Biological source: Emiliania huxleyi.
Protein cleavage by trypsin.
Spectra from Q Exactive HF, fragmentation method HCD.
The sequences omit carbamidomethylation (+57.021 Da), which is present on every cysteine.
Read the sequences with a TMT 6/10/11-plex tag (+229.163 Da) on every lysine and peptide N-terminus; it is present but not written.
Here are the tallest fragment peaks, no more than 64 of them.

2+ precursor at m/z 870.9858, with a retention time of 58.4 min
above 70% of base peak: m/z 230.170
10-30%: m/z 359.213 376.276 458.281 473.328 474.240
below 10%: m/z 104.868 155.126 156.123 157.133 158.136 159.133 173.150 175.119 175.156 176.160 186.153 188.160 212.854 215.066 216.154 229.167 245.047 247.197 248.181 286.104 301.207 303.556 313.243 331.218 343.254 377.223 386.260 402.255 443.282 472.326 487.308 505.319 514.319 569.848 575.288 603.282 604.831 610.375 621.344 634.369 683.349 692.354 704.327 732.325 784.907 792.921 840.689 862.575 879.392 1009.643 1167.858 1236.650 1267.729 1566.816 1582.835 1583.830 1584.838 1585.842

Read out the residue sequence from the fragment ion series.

The neutral mass calculated from the precursor m/z 870.9858 and charge 2+ is 1739.957 Da.

y ladder from the C-terminus, baseline water + proton = 19.018:
y1 376.276: +357.258 = K(+229.16)
y2 505.319: +129.043 = E
y3 862.575: +357.256 = K(+229.16)
y4 1009.643: +147.068 = F
y6 1267.729: +258.086 = a mass that would fit E + E
What remains between the final y ion and the whole peptide (MH+)? 473.24 = a gap (could be D + E, or M(+15.99) + P, after taking off the terminal +229.16, in either order)

The b ladder begins at 1.007 (a proton) and is read from the N-terminus:
b1 359.213: +358.206 = E with the terminal +229.16
b2 474.240: +115.027 = D
b3 603.282: +129.042 = E
b4 732.325: +129.043 = E
b5 879.392: +147.067 = F
b6 1236.650: +357.258 = K(+229.16)
From the last b ion to the whole peptide (MH+, less water): 486.30 = a gap (could be E + K(+229.16), in either order)

The peptide that matches is EDEEFKEK, with a calculated mass of 1739.955 Da.

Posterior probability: 99%
Fragment ions: 376.276 y1 | 505.319 y2 | 862.575 y3 | 1009.643 y4 | 569.848 y5^2+ | 1267.729 y6 | 634.369 y6^2+ | 359.213 b1 | 474.240 b2 | 603.282 b3 | 732.325 b4 | 879.392 b5 | 1236.650 b6 | 683.349 b7^2+ | 487.308 y2-H2O | 331.218 a1 | 575.288 a3 | 704.327 a4 | 230.170 cleaved tag